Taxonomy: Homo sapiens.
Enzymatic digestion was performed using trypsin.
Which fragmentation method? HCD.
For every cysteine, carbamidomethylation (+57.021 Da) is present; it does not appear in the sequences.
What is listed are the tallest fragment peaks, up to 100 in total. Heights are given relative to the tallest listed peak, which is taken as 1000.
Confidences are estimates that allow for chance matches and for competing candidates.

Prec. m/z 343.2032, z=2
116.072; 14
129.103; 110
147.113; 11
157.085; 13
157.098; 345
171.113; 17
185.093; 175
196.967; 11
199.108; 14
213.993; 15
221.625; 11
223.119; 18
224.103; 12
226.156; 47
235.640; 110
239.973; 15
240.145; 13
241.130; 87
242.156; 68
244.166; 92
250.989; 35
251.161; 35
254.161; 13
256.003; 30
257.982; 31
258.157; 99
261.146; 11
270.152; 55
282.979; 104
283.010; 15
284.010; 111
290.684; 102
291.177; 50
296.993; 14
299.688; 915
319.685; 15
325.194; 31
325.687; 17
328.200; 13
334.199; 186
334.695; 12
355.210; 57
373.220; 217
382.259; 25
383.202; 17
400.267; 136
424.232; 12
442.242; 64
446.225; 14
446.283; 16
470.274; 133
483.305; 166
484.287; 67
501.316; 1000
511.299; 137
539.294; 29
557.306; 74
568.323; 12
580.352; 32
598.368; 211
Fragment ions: y1-18 at 129.103, y1 at 147.113, a2 at 157.098, PT-28 internal at 171.113, b2 at 185.093, PT internal at 199.108, b4^2+ at 221.625, y2-18 at 226.156, TR-18 internal at 240.145, y4-18^2+ at 242.156, y2 at 244.166, y4^2+ at 251.161, RP internal at 254.161, TR internal at 258.157, b5-18^2+ at 261.146, b5^2+ at 270.152, y5-18^2+ at 290.684, y5-17^2+ at 291.177, y5^2+ at 299.688, precursor-18^2+ at 334.199, precursor-17^2+ at 334.695, PTR internal at 355.210, y3-18 at 382.259, y3 at 400.267, b4-18 at 424.232, b4 at 442.242, y4-18 at 483.305, y4-17 at 484.287, y4 at 501.316, a5 at 511.299, b5 at 539.294, y5-18 at 580.352, y5 at 598.368
Interpretation: SPTRPK
Probability: 98%
Modifications: none
Chemical formula: C29H52N10O9
Precursor error: -0.0 ppm
Explained intensity: 78%
Measured neutral mass: 684.392 Da
Residues whose order the peaks leave open: none